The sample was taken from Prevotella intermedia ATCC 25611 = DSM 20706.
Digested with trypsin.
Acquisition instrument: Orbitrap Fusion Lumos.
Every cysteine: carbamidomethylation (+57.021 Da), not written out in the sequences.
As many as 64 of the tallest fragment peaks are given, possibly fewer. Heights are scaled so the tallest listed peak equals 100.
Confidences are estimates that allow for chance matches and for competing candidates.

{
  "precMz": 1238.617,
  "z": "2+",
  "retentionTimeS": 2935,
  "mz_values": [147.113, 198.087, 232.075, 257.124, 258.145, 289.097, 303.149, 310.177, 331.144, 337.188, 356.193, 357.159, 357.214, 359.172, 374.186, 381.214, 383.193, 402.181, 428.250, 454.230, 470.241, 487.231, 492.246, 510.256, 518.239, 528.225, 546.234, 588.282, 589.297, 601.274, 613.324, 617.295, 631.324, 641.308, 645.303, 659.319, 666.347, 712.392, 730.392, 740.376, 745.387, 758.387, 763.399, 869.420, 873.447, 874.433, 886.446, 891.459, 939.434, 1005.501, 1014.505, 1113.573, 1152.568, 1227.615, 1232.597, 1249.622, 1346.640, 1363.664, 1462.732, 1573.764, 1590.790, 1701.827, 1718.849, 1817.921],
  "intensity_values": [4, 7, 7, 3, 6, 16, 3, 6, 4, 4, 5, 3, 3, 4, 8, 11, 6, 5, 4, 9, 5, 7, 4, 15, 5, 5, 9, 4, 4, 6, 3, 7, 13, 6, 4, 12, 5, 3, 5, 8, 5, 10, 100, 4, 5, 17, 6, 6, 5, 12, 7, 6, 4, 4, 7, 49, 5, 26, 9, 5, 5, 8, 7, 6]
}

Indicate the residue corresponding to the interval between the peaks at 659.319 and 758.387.
Observed 99.068, residue mass 99.068, matched to valine (V).

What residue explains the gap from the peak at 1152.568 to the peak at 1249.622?
The gap equals 97.054 and corresponds to proline (P), which has a residue mass of 97.053.

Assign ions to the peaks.
147.113	y1
232.075	b2
257.124	int(QQ)
258.145	int(GIS)
289.097	b3
310.177	y2
331.144	int(CGI)
356.193	int(VQQ)
357.214	int(SGLV)
359.172	int(NPF)
374.186	a4
381.214	y3
383.193	int(PGVE)
402.181	b4
454.230	int(PGVEA)
487.231	int(PFNQ)
492.246	y4-H2O
510.256	y4
518.239	a6
528.225	b6-H2O
546.234	b6
617.295	int(PGVEAY)
631.324	a7
641.308	b7-H2O
659.319	b7
666.347	y6
730.392	a8
740.376	b8-H2O
745.387	y7-H2O
758.387	b8
763.399	y7
869.420	b9-NH3
873.447	y8-H2O
874.433	y8-NH3
886.446	b9
891.459	y8
1005.501	y9
1014.505	b10
1113.573	b11
1152.568	y10
1227.615	b12
1232.597	y11-NH3
1249.622	y11
1346.640	y12-NH3
1363.664	y12
1462.732	y13
1573.764	y14-NH3
1590.790	y14
1701.827	y15-NH3
1718.849	y15
1817.921	y16

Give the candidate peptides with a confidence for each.
ACGISGLVQQVNPFNQPGVEAYK - 99%

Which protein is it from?
Glucose-6-phosphate isomerase (pgi, A0A2G9IE43), residues 403 to 425.

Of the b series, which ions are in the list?
b2, b3, b4, b6, b7, b8, b9, b10, b11 and b12.

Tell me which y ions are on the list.
y1, y2, y3, y4, y6, y7, y8, y9, y10, y11, y12, y13, y14, y15 and y16.